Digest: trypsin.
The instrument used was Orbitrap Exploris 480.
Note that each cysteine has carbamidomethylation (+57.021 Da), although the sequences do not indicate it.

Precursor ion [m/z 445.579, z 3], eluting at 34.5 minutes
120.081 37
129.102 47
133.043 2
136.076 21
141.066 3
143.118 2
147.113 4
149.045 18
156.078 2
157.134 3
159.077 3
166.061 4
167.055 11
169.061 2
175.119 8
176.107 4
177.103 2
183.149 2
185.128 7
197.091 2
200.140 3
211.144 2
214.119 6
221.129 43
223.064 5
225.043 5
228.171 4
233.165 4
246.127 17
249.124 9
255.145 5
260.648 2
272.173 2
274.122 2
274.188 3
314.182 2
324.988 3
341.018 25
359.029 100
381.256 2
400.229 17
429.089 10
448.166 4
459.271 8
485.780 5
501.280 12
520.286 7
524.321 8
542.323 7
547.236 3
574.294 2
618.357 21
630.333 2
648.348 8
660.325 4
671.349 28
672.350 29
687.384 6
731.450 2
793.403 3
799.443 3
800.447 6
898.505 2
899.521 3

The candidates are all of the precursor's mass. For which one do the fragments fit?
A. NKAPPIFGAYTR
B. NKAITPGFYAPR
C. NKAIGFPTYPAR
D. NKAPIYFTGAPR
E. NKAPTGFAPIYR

NKAPIYFTGAPR, listed as D.

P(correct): 98%
Labelled peaks: imm F at 120.081, imm Y at 136.076, y1 at 175.119, y2-NH3 at 255.145, y2 at 272.173, b3 at 314.182, y4 at 400.229, y5 at 501.280, b5 at 524.321, y6-H2O at 630.333, y6 at 648.348, b6 at 687.384, y7-H2O at 793.403